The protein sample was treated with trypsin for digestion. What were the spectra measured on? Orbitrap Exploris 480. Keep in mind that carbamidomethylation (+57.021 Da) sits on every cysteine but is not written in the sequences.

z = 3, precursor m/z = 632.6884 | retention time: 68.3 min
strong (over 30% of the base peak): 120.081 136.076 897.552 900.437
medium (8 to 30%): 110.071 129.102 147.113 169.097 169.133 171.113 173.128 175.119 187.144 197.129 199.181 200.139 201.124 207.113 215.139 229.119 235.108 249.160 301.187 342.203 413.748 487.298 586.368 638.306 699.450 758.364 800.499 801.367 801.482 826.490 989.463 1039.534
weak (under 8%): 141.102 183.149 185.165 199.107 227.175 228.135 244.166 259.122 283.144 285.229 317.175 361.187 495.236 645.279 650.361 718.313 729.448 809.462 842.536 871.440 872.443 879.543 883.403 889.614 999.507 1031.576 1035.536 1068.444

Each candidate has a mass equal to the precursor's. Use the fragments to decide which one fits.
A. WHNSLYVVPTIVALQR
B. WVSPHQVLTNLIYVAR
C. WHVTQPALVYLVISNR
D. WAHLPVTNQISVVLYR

It is A, WHNSLYVVPTIVALQR. Series b and y, matched ions: 10 for A, 1 for B, 1 for C and 1 for D.

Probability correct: 99%
Interpreted peaks:
ion	m/z
y1	175.119
y4	487.298
y5	586.368
y6	699.450
y7	800.499
y8	897.552
b5	638.306
b6	801.367
b7	900.437
b8	999.507
y8-H2O	879.543
b7-NH3	883.403
a7	872.443
H immonium	110.071
Y immonium	136.076